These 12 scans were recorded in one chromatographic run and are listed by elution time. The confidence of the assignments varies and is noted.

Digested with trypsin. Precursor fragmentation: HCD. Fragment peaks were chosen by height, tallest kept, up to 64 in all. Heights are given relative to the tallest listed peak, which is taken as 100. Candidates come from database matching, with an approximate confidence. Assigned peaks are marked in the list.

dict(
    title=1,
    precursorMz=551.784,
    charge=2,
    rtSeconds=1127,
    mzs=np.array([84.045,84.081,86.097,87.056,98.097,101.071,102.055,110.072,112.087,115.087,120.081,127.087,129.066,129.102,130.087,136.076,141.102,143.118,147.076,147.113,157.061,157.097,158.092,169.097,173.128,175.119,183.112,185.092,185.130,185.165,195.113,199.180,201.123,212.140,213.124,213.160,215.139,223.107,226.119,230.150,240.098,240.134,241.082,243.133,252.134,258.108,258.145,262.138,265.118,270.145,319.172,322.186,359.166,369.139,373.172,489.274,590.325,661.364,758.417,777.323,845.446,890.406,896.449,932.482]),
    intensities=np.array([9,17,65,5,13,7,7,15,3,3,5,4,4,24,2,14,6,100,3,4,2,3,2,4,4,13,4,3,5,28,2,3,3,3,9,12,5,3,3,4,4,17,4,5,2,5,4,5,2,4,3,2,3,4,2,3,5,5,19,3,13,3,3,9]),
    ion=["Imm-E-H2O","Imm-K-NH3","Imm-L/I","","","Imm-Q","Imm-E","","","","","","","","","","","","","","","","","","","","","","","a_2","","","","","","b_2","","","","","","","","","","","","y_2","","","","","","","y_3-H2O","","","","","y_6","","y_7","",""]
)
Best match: VLLEEQEKD
How sure: long shot
Runners-up: QEAERDARK [long shot]
More than one sequence is compatible with the scan.

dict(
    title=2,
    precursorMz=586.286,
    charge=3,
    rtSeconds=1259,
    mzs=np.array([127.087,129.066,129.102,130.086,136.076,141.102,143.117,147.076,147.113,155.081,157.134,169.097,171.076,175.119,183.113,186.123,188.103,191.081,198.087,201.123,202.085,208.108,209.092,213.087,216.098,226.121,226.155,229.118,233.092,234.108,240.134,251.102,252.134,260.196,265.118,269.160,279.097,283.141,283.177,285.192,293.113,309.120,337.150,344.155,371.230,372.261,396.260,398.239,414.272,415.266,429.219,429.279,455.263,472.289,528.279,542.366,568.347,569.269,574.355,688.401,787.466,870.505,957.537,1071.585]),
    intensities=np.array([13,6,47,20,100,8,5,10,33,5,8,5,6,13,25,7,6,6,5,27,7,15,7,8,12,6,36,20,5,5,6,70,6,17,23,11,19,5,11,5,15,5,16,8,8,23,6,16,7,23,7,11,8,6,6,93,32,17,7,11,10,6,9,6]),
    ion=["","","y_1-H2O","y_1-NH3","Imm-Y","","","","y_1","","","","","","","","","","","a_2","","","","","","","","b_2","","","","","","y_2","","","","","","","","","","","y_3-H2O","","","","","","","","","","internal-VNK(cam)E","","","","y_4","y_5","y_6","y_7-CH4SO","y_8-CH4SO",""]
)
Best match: IDYETNSM(ox)VNK(cam)EIK
How sure: long shot

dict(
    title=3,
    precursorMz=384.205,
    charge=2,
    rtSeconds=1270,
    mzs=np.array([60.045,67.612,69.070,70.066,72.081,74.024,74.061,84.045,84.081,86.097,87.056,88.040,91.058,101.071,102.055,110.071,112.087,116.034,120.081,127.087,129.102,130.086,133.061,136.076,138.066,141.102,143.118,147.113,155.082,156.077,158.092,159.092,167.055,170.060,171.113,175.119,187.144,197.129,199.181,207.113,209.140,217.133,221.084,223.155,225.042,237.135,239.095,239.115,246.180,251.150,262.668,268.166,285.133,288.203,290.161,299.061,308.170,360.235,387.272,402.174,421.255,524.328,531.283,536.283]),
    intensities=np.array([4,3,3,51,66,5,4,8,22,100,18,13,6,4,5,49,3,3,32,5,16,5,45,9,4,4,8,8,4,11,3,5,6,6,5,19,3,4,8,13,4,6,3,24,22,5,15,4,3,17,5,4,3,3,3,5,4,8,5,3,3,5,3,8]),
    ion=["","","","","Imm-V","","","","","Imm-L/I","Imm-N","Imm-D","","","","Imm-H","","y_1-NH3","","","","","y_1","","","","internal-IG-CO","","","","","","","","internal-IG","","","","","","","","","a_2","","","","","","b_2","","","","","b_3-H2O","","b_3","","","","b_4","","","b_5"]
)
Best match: HIGIDVN
How sure: likely

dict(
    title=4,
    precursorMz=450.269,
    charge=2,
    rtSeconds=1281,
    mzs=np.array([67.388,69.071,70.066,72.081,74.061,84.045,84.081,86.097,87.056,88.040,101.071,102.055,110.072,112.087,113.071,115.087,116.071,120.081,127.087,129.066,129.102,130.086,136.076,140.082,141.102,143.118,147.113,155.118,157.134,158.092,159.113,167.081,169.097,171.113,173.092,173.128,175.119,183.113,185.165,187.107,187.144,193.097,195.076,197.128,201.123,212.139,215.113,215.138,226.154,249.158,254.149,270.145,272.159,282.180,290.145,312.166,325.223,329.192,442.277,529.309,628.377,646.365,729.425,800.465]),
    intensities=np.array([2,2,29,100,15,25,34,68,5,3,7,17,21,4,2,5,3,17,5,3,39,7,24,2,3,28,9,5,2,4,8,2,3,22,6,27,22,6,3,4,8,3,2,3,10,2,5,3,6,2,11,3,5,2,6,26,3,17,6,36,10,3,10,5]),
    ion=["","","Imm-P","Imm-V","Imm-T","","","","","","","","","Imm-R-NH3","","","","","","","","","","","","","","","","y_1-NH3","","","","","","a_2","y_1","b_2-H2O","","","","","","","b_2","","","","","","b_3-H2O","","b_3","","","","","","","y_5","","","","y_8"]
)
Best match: VTAVVASPR
How sure: very likely
Theoretical neutral mass: 898.5236 Da
Share of listed intensity explained: 35%

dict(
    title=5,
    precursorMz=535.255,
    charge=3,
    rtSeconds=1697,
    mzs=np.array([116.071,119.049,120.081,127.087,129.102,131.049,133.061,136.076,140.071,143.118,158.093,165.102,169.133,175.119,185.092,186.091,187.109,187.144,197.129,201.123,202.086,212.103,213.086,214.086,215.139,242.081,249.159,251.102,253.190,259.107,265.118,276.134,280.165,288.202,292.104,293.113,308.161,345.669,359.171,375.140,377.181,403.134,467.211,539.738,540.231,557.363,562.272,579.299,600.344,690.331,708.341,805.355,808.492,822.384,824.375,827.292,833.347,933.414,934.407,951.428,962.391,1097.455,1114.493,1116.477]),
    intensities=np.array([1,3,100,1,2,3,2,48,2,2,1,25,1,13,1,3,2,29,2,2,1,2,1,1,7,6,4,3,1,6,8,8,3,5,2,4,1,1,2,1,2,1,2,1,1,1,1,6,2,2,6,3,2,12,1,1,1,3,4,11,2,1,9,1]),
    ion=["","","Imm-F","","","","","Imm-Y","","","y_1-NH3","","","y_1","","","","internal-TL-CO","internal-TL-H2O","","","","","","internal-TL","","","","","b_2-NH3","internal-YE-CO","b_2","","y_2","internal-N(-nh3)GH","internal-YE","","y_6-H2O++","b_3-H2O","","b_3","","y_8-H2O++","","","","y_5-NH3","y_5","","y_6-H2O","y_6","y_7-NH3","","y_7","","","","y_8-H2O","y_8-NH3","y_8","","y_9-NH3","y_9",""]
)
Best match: FQTLYENEN(-nh3)GHIR
How sure: likely

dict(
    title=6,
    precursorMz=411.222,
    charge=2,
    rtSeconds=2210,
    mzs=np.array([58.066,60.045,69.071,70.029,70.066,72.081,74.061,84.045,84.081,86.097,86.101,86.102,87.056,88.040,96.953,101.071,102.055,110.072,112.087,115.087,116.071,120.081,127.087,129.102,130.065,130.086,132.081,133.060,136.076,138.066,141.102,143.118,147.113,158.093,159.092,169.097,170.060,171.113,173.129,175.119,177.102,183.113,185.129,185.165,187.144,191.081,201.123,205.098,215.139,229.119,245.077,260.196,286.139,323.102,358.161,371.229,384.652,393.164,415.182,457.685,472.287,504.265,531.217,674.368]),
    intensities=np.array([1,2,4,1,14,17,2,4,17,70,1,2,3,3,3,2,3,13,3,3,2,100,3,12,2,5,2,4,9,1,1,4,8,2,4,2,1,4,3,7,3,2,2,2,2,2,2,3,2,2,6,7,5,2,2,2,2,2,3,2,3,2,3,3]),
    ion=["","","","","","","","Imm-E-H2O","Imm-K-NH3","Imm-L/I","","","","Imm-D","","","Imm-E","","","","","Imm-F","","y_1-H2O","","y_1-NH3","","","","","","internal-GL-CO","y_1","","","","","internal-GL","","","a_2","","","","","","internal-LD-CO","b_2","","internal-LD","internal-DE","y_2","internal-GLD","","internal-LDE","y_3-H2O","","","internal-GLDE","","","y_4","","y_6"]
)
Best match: FGLDELK
How sure: likely

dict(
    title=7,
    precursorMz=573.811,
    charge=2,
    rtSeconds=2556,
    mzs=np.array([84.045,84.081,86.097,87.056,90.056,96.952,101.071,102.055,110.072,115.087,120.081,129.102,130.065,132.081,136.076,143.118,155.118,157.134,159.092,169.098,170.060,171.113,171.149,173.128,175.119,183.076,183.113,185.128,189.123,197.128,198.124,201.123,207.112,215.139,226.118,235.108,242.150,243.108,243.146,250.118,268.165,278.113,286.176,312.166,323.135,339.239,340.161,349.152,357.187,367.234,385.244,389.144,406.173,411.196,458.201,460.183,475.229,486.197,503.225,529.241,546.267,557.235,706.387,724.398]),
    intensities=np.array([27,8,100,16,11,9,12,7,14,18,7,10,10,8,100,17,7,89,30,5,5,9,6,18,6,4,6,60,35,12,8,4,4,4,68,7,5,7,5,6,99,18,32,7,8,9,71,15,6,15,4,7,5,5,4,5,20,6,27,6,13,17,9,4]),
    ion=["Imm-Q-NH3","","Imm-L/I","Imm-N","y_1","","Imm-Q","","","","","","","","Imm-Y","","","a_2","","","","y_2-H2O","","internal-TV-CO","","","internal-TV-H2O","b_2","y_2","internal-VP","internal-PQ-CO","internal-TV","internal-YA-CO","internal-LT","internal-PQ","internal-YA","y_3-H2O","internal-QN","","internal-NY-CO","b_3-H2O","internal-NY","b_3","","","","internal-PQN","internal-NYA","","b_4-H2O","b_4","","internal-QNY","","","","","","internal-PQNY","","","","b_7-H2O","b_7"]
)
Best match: ALTVPQNYAVA
How sure: near certain
Theoretical neutral mass: 1145.6081 Da
Share of listed intensity explained: 76%

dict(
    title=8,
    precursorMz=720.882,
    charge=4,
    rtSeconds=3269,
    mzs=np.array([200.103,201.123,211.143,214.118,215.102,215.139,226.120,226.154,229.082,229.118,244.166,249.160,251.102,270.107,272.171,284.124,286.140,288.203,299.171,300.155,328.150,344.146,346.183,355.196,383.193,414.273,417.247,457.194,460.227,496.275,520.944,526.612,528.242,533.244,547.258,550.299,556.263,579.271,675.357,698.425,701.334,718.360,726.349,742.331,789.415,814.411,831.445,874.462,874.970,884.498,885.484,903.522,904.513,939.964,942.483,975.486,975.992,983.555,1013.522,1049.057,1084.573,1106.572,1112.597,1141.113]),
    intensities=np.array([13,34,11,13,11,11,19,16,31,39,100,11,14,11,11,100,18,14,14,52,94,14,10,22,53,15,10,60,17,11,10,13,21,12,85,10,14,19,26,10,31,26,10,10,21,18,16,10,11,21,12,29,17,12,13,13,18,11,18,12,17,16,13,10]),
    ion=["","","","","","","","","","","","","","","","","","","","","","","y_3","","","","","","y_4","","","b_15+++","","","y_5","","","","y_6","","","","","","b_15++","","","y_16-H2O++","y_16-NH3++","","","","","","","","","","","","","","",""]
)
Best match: ATPAEVLAN(deam)VFGLRHSEVAQIKSNGNR with an M+1 precursor
How sure: toss-up
Runners-up: ATPAEVLANVFGLRHSEVAQ(deam)IKSNGNR with an M+1 precursor [long shot]

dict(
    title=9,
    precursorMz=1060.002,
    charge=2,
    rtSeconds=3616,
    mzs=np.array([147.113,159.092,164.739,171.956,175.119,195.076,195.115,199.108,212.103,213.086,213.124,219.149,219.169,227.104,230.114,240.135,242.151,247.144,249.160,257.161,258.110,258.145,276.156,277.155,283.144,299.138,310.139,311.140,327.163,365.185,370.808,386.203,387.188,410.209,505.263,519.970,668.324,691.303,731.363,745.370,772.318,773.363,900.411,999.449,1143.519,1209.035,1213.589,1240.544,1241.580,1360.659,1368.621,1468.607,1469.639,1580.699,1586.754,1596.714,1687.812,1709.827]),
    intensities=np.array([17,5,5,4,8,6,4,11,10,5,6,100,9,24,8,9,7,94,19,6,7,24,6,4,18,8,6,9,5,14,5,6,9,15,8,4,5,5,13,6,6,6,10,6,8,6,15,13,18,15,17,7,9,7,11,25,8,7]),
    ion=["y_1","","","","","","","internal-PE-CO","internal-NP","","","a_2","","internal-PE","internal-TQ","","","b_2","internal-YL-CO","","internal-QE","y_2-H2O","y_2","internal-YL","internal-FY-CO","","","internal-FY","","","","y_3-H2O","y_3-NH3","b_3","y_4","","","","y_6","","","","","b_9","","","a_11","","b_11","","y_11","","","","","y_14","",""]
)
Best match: VFYLGGNPEIEFPETQEK plus a sodium ion in place of a proton (+21.982 Da), site not determined
How sure: very likely

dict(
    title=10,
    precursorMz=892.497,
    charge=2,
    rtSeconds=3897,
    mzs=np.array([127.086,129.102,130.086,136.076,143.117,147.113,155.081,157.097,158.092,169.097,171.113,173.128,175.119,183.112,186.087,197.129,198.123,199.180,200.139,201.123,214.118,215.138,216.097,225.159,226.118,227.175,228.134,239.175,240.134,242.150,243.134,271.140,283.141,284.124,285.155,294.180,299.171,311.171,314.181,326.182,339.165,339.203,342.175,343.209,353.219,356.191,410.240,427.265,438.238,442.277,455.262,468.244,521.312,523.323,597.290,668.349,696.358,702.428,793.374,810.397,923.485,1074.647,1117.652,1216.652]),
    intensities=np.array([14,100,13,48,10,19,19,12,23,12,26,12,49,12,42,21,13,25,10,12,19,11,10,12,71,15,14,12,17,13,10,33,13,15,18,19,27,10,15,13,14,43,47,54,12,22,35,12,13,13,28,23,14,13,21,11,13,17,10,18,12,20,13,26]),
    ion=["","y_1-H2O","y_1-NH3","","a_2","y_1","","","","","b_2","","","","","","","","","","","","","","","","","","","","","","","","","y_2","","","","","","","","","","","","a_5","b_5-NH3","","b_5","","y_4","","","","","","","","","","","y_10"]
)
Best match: IGVNAIPQIEEVNIFK
How sure: likely

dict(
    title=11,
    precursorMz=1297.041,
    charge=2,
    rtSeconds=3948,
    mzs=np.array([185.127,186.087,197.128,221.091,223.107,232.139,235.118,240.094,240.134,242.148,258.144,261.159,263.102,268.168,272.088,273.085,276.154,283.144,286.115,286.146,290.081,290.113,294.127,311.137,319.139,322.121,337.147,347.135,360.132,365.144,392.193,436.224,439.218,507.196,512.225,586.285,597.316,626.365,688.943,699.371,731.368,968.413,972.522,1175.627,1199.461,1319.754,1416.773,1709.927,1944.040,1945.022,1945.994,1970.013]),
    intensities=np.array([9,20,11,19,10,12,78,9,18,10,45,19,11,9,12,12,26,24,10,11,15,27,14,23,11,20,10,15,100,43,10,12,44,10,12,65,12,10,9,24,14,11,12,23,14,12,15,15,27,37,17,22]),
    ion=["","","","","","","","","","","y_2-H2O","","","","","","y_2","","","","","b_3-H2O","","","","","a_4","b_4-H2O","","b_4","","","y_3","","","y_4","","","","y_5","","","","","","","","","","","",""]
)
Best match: GSYGIDC(cam)SFDTDNDEAFIFYEK
How sure: toss-up

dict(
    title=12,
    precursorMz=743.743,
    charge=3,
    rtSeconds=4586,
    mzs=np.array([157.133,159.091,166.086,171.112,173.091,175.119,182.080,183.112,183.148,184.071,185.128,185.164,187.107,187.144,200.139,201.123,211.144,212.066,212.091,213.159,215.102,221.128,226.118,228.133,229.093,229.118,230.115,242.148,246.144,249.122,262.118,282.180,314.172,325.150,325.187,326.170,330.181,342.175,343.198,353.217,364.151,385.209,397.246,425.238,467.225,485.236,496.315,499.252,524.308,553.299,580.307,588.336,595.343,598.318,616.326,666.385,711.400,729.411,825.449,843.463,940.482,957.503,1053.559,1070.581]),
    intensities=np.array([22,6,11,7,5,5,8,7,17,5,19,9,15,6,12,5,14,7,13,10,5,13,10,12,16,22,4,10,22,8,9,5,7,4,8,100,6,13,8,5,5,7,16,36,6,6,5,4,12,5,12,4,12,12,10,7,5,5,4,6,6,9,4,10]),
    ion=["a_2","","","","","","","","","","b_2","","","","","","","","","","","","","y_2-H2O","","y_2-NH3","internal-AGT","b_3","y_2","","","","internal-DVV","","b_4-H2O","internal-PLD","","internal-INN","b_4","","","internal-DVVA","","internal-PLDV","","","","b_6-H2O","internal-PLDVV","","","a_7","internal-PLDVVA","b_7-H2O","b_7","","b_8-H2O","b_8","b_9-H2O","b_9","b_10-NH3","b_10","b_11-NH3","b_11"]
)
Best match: LAGTSSVINNLPLDVVAATFNL
How sure: very likely
Theoretical neutral mass: 2228.2052 Da
Share of listed intensity explained: 56%